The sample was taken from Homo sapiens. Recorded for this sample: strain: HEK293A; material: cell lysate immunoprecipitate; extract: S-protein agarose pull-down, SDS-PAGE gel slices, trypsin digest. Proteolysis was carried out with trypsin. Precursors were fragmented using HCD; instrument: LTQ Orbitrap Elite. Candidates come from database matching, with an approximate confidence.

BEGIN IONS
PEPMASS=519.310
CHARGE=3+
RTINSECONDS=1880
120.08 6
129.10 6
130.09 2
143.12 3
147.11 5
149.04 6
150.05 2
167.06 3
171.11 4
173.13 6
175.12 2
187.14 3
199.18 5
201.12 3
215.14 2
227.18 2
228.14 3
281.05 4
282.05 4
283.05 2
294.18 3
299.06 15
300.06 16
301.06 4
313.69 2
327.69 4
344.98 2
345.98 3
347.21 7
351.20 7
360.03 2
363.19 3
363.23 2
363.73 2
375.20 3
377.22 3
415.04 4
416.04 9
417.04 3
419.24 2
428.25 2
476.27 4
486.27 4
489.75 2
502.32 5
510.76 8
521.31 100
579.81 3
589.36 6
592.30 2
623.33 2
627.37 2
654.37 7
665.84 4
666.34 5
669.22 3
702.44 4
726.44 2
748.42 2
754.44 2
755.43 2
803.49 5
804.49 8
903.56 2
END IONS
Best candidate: KRGGSPAVTLLISEK
Confidence in the match: strong
Also possible: nothing close
Modifications: none; Chemical formula: C68H122N20O21; Bonds covered: 8 of 14; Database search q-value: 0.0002; Protein: Cyclic GMP-AMP synthase (CGAS, Q8N884); Residues: 301-315
Ion assignments: 129.10 y1-18 | 130.09 y1-17 | 147.11 y1 | 327.69 b7^2 | 363.19 y3 | 377.22 b8^2 | 476.27 y4 | 486.27 b5 | 589.36 y5 | 654.37 b7 | 702.44 y6 | 803.49 y7